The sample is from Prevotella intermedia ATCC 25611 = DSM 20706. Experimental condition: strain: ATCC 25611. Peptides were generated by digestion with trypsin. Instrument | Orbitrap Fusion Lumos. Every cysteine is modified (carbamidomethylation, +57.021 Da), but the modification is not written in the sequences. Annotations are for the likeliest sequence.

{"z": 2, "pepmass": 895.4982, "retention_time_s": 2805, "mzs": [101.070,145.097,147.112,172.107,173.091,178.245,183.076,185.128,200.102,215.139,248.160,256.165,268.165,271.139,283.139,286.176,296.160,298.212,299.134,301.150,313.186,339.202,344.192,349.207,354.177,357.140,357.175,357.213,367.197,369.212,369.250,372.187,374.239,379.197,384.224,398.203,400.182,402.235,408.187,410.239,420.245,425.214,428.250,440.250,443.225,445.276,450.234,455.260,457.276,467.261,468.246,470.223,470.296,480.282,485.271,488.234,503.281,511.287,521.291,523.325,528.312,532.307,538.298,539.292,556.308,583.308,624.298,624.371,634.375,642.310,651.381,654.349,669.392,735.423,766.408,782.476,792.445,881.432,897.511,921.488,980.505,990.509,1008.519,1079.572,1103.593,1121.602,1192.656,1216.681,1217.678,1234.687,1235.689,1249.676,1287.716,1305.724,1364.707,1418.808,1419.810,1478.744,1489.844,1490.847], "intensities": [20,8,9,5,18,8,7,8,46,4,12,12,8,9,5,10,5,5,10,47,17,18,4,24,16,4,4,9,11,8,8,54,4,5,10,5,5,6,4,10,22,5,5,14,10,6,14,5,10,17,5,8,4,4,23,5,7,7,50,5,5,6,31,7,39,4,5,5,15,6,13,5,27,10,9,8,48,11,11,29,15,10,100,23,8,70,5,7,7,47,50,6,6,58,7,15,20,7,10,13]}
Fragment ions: {"147.112": "y1 +K", "248.160": "y2 +T", "349.207": "y3 +T", "420.245": "y4 +A", "521.291": "y5 +T", "634.375": "y6 +I", "735.423": "y7 +T", "792.445": "y8 +G", "921.488": "y9 +E", "1008.519": "y10 +S", "1121.602": "y11 +L", "1234.687": "y12 +L", "1305.724": "y13 +A", "1418.808": "y14 +L", "1489.844": "y15 +A", "173.091": "b2 +TA", "301.150": "b3 +Q", "372.187": "b4 +A", "485.271": "b5 +L", "556.308": "b6 +A", "669.392": "b7 +L", "782.476": "b8 +L", "402.235": "y4-H2O", "503.281": "y5-H2O", "990.509": "y10-H2O", "1103.593": "y11-H2O", "1216.681": "y12-H2O", "1287.716": "y13-H2O", "283.139": "b3-H2O", "354.177": "b4-H2O", "467.261": "b5-H2O", "468.246": "b5-NH3", "538.298": "b6-H2O", "651.381": "b7-H2O", "145.097": "a2", "344.192": "a4", "457.276": "a5", "528.312": "a6", "185.128": "internal-AL", "215.139": "internal-TI", "256.165": "internal-ALA", "268.165": "internal-ITA-H2O", "271.139": "internal-AQA", "286.176": "internal-ITA", "298.212": "internal-LAL", "369.250": "internal-ALAL", "384.224": "internal-AQAL", "101.070": "immonium Q", "1217.678": "y12-H2O isotope", "1235.689": "y12 isotope", "1419.810": "y14 isotope", "1490.847": "y15 isotope"}
Peptide call: TAQALALLSEGTITATTK
Match confidence: very strong
Modifications: none | Theoretical neutral mass: 1788.9833 Da | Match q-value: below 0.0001
Probably co-isolated: AQLNDGIVVDSFSNAIK, 2+, precursor 895.97. Ions: b2 200.102, b3 313.186, y4 445.276, y5 532.307, y7 766.408, y8 881.432, y9 980.505, y10 1079.572, y11 1192.656, y12 1249.676, y13 1364.707, y14 1478.744